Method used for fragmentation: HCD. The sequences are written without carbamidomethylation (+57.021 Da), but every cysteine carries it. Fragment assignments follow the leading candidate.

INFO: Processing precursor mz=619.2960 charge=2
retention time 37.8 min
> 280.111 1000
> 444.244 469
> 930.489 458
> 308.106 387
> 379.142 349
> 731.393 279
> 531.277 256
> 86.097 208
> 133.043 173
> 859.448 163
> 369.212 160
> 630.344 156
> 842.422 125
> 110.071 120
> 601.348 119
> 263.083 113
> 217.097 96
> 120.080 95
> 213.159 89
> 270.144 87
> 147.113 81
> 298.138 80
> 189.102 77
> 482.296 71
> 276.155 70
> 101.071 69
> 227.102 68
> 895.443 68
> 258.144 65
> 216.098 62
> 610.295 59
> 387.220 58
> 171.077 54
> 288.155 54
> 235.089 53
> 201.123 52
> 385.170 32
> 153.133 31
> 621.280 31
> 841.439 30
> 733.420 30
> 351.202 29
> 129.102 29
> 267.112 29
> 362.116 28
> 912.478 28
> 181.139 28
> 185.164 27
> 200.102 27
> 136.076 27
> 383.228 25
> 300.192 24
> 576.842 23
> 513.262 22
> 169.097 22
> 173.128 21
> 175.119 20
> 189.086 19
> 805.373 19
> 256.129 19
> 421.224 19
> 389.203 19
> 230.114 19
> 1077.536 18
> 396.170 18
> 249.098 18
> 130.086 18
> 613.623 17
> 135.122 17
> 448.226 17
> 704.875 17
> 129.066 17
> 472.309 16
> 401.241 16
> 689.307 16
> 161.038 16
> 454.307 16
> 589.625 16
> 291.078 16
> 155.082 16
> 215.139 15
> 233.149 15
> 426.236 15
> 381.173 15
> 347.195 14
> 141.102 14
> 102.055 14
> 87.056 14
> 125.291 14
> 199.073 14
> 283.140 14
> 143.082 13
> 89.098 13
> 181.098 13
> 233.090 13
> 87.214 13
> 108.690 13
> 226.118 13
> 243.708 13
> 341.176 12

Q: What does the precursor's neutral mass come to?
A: Neutral mass: 1236.577 Da; formula: (m/z − 1.00728) × 2.

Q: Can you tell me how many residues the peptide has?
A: 11 residues long.

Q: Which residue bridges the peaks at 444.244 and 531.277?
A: gap=87.033; residue=serine (S); residue mass=87.032

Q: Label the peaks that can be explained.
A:
- y1 +K, 147.113
- y2 +E, 276.155
- y3 +A, 347.195
- y4 +P, 444.244
- y5 +S, 531.277
- y6 +V, 630.344
- y7 +T, 731.393
- y8 +Q, 859.448
- y9 +A, 930.489
- b2 +CF, 308.106
- b3 +A, 379.142
- y1-H2O, 129.102
- y1-NH3, 130.086
- y2-H2O, 258.144
- y4-H2O, 426.236
- y5-H2O, 513.262
- y8-H2O, 841.439
- y8-NH3, 842.422
- y8-H2O 2+, 421.224
- y9-H2O, 912.478
- b6-H2O, 689.307
- a1, 133.043
- a2, 280.111
- precursor-H2O 2+, 610.295
- PA-CO internal, 141.102
- PA internal, 169.097
- TV-CO internal, 173.128
- AQ internal, 200.102
- TV internal, 201.123
- QT internal, 230.114
- SPA internal, 256.129
- TVS-H2O internal, 270.144
- TVS internal, 288.155
- PAE internal, 298.138
- SPAE internal, 385.170
- imm(Q), 101.071
- imm(E), 102.055
- imm(F), 120.080

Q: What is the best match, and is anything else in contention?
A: CFAQTVSPAEK
Match probability: 0.99

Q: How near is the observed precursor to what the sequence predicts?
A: The m/z calculates to 619.2977, so the error is -2.8 ppm.